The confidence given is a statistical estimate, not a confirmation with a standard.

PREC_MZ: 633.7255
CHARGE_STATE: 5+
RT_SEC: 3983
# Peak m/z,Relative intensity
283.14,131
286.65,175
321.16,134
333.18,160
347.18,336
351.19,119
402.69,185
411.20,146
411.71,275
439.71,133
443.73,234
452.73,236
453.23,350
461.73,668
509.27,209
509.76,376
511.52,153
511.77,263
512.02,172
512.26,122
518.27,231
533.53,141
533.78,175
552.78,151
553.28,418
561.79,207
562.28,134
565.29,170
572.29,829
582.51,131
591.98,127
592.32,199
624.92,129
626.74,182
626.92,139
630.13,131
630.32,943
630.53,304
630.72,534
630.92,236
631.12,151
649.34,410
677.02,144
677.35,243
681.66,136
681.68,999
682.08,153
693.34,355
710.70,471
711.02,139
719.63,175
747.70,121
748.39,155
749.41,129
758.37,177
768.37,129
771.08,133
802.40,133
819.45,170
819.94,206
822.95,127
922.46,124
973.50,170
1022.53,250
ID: GHRDVQQTLSPGDELYKIIQQWPHYR
Probability: 0.99
Theoretical neutral mass: 3163.5952 Da; Precursor error: -1.3 ppm; Bond coverage: 14 of 25; From protein: Peptidoglycan recognition protein 1 (PGLYRP1, Q8SPP7); Taxon: Bos taurus; Measured neutral mass: 3163.591 Da; Order not fixed by the main ion series: G1-R3, D4-V5, L15-Q20, P23-R26
Fragment annotation:
y4: 572.29
y4^2+: 286.65
y5: 758.37
y6^2+: 443.73
y12^2+: 822.95
y13^3+: 591.98
y14^3+: 630.32
y15^2+: 973.50
y15^3+: 649.34
y16^3+: 681.68
y17^3+: 710.70
y18^3+: 748.39
b3: 351.19
b5: 565.29
b6: 693.34
b6^2+: 347.18
b7^2+: 411.20
b8: 922.46
b8^2+: 461.73
b9^2+: 518.27
b10^2+: 561.79
y2-NH3: 321.16
b3-H2O: 333.18
b7-NH3^2+: 402.69
b8-H2O^2+: 452.73
b9-H2O^2+: 509.27
b9-NH3^2+: 509.76
b10-H2O^2+: 552.78
b10-NH3^2+: 553.28
parent-H2O^5+: 630.13
y13^3+ M+1: 592.32

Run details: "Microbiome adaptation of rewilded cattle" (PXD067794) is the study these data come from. The sample was obtained from Bos taurus. The study examines the gut microbiome of a herd of rewilded cattle foraging on forest plants, grasses and seaweeds, using metagenomics, metaproteomics and plant DNA sequencing. Faecal samples from one collection period were analysed by metaproteomics to see which forages are digested and how microbial functions look. Enzymatic digestion was performed using trypsin. MS used: timsTOF Pro.